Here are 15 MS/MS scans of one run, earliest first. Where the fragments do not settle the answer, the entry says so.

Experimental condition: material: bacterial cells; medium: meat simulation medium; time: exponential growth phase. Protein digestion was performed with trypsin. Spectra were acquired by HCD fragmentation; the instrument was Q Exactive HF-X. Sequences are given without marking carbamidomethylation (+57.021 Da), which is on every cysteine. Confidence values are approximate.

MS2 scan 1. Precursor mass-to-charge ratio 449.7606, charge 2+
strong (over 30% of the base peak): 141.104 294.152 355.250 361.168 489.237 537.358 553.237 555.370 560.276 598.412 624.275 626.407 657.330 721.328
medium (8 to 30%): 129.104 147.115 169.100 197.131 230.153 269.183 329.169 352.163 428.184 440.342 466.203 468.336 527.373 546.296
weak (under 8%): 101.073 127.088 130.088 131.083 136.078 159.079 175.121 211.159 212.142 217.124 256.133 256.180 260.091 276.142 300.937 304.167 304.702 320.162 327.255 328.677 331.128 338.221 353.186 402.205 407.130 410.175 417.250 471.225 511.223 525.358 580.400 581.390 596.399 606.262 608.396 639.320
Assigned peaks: none made
Interpretation: not identified

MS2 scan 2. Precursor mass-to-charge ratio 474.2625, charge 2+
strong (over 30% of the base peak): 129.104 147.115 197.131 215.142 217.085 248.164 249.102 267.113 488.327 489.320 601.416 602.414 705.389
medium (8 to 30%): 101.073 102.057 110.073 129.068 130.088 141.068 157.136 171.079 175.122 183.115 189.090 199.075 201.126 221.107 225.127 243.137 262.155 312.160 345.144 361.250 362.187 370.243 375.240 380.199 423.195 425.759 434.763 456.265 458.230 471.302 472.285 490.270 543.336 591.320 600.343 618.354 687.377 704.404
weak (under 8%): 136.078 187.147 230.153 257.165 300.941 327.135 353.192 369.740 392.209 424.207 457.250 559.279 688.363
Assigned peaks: 215.142: a2 | 705.389: y6 | 248.164: y2 | 147.115: y1 | 129.104: y1-H2O | 361.250: y3 | 472.285: y4-NH3 | 225.127: b2-H2O | 345.144: internal-SEQ | 618.354: y5 | 130.088: y1-NH3 | 102.057: a1 | 243.137: b2 | 312.160: b3-H2O | 101.073: imm. Q | 600.343: y5-H2O | 458.230: internal-LSEQ | 471.302: y4-H2O | 687.377: y6-H2O | 688.363: y6-NH3 | 230.153: y2-H2O | 327.135: internal-SEQ-H2O
Interpretation: ELSEQLTK - very likely, 90%
Chemical formula: C40H70N10O16; Calculated mass: 946.4971 Da; Precursor mass error: +14.0 ppm; Share of listed intensity explained: 43%; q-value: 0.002

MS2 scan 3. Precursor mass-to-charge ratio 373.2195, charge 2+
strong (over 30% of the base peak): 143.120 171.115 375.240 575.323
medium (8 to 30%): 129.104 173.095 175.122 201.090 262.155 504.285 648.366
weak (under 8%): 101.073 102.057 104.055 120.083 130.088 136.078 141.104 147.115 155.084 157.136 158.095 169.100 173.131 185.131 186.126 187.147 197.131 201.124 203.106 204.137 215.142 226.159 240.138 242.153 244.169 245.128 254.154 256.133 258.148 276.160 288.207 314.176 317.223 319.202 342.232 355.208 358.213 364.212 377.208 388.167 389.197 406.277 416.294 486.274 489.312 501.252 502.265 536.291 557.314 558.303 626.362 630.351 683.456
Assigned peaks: 143.120: a2 | 575.323: y5 | 171.115: b2 | 375.240: y3 | 504.285: y4 | 175.122: y1 | 201.090: internal-AE | 262.155: y2 | 173.095: internal-AE-CO | 245.128: y2-NH3 | 242.153: b3 | 364.212: precursor-H2O^2+ | 486.274: y4-H2O | 557.314: y5-H2O | 358.213: y3-NH3 | 158.095: y1-NH3 | 102.057: imm. E | 157.136: internal-LA-CO | 185.131: internal-LA | 314.176: internal-LAE
Interpretation: GLAEISR - likely, 80%; alternatively anything else - long shot, 20%

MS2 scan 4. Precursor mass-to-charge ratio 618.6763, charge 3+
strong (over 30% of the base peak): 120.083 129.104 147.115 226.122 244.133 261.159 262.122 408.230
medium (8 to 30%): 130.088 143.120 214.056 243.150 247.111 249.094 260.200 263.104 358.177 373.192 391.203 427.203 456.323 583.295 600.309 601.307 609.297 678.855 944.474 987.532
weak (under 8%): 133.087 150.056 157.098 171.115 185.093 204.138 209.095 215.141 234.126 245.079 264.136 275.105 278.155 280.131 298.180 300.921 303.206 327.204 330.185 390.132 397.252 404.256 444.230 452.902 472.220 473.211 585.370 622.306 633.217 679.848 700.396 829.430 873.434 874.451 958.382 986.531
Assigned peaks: none made
Interpretation: no confident match

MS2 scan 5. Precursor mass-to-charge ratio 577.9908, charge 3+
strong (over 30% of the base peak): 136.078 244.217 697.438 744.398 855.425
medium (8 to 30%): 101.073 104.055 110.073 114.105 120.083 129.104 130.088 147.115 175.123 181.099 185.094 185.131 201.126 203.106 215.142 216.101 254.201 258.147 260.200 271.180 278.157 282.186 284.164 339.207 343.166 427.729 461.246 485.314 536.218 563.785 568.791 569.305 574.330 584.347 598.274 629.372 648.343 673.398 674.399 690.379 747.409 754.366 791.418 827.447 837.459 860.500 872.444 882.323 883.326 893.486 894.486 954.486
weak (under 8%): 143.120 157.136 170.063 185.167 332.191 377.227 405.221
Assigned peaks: none made
Interpretation: unidentified

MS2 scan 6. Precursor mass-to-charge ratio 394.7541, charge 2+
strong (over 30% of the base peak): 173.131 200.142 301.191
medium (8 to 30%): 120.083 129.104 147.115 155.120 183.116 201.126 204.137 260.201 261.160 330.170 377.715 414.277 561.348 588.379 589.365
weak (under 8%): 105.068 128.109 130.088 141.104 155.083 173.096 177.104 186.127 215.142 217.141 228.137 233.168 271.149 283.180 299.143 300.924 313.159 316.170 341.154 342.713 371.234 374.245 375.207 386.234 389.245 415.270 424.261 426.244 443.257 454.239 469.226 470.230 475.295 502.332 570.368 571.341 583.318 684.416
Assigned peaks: 173.131: a2 | 588.379: y6 | 201.126: b2 | 147.115: y1 | 204.137: y2 | 183.116: b2-H2O | 129.104: y1-H2O | 261.160: y3 | 475.295: y5 | 130.088: y1-NH3 | 374.245: y4 | 186.127: y2-H2O | 570.368: y6-H2O
Interpretation: SILTLGGK - near certain, 98%
Chemical formula: C35H65N9O11; Calculated mass: 787.4804 Da; Precursor mass error: +16.8 ppm; Share of listed intensity explained: 35%; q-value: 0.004
Another precursor seems to contribute: NIFIPGK [z=2] - 228.137: b2 | 301.191: y3 | 375.207: b3 | 414.277: y4 | 561.348: y5

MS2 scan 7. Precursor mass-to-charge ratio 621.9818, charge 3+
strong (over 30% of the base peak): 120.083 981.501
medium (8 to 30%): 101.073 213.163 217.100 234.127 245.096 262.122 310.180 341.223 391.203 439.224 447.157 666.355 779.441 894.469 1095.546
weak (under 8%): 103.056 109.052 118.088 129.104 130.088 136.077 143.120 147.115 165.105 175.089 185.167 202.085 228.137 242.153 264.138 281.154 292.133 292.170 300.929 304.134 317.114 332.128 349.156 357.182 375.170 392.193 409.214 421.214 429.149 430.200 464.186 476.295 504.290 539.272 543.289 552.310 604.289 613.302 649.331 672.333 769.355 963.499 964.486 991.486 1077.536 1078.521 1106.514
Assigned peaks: none made
Interpretation: unknown

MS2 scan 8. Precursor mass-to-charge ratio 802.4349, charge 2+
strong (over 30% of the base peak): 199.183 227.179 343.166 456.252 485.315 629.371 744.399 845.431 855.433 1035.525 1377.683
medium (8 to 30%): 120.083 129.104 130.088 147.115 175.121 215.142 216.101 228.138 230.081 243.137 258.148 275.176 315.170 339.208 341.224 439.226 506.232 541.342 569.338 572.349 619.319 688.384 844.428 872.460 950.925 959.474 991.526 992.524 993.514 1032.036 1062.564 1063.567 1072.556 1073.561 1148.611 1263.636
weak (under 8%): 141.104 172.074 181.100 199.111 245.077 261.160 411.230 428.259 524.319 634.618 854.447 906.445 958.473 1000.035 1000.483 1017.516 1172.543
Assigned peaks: 199.183: a2 | 456.252: b4 | 343.166: internal-IND | 227.179: b2 | 485.315: y4 | 629.371: y6 | 541.342: a5 | 147.115: y1 | 341.224: b3 | 129.104: y1-H2O | 572.349: y5 | 275.176: y2 | 569.338: b5 | 258.148: y2-NH3 | 439.226: b4-NH3 | 506.232: internal-NDIY | 339.208: internal-PLQ | 130.088: y1-NH3 | 1017.516: y9-NH3 | 854.447: y8-NH3 | 428.259: a4
Interpretation: IINDIYQNGSPLQK picked at isotope +1 - very likely, 85%; alternatively anything else - long shot, 15%
Chemical formula: C71H115N19O23; Calculated mass: 1601.8413 Da; Share of listed intensity explained: 44%

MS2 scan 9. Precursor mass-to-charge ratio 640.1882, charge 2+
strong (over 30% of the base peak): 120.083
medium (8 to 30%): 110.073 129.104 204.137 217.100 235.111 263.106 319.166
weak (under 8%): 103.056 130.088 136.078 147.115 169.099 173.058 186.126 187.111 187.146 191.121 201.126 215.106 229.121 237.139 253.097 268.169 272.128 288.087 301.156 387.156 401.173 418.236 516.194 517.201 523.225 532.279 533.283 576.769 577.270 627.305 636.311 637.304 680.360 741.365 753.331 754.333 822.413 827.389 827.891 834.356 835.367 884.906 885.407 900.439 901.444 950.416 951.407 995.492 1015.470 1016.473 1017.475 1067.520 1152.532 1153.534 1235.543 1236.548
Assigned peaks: none made
Interpretation: not identified

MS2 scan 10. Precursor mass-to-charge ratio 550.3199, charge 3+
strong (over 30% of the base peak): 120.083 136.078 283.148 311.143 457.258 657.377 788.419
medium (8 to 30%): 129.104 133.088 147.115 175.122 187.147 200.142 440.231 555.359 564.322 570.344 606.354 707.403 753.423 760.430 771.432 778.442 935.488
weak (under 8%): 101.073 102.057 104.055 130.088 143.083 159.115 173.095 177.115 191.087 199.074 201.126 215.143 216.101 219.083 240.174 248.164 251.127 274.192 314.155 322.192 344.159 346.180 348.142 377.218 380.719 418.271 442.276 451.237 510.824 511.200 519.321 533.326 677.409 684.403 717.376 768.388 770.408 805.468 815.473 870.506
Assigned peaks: none made
Interpretation: unidentified

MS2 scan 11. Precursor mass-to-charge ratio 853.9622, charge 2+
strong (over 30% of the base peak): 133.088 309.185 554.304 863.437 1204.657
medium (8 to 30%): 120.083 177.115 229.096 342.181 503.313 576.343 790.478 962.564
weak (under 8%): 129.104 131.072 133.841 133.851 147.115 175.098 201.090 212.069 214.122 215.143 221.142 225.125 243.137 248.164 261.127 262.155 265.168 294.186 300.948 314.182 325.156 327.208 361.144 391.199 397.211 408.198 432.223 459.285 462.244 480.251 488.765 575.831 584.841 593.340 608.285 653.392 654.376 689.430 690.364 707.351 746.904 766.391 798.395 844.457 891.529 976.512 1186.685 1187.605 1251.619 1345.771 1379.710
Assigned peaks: none made
Interpretation: not identified

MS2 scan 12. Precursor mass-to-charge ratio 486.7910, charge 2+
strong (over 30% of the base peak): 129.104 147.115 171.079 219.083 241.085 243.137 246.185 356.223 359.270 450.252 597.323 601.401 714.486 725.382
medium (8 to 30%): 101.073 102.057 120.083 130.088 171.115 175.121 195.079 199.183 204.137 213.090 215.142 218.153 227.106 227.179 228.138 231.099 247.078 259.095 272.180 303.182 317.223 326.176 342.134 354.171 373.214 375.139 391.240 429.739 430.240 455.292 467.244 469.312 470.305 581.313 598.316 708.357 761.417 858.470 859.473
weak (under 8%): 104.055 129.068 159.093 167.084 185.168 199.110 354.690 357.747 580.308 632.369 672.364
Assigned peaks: 601.401: y5 | 147.115: y1 | 714.486: y6 | 246.185: y2 | 129.104: y1-H2O | 356.223: internal-EIL | 359.270: y3 | 241.085: b2-H2O | 130.088: y1-NH3 | 231.099: a2 | 354.171: b3-H2O | 259.095: b2 | 470.305: y4-H2O | 102.057: a1 | 455.292: internal-LEIV | 469.312: internal-ILEI | 357.747: y6^2+
Interpretation: EEILEIVK - very likely, 85%; alternatively anything else - long shot, 15%
Chemical formula: C44H77N9O15; Calculated mass: 971.5539 Da; Precursor mass error: +13.9 ppm; Share of listed intensity explained: 42%; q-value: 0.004
Another precursor seems to contribute: DMQFFGAR [z=2] - 175.121: y1 | 247.078: b2 | 303.182: y3 | 375.139: b3 | 450.252: y4 | 597.323: y5 | 725.382: y6

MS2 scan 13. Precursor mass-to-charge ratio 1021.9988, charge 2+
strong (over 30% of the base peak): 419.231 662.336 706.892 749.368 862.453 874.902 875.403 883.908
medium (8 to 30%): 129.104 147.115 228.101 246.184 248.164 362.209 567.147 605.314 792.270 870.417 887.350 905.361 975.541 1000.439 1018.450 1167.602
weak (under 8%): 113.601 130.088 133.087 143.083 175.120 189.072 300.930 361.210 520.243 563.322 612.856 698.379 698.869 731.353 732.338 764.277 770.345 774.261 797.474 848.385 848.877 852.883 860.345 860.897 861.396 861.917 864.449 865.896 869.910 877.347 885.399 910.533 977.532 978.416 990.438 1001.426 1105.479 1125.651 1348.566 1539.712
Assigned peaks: none made
Interpretation: unknown

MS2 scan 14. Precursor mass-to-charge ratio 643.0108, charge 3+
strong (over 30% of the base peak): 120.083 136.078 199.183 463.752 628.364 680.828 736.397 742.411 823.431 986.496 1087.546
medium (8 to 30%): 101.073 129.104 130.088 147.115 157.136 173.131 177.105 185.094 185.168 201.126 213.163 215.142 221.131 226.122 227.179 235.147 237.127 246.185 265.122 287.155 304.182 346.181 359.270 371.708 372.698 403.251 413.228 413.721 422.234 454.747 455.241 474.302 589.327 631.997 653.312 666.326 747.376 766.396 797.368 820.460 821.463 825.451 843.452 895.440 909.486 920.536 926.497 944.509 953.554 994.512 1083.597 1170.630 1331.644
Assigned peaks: none made
Interpretation: not identified

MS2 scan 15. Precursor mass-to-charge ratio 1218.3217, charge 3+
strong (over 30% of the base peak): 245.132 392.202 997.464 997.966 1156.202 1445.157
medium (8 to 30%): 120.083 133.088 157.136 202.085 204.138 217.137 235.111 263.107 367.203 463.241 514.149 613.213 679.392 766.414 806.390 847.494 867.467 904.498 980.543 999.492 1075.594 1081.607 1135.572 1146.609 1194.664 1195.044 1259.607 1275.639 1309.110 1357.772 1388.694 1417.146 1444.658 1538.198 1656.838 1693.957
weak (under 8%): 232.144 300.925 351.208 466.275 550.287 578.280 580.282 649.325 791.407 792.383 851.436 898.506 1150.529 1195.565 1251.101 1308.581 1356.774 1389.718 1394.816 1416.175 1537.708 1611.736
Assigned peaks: none made
Interpretation: unidentified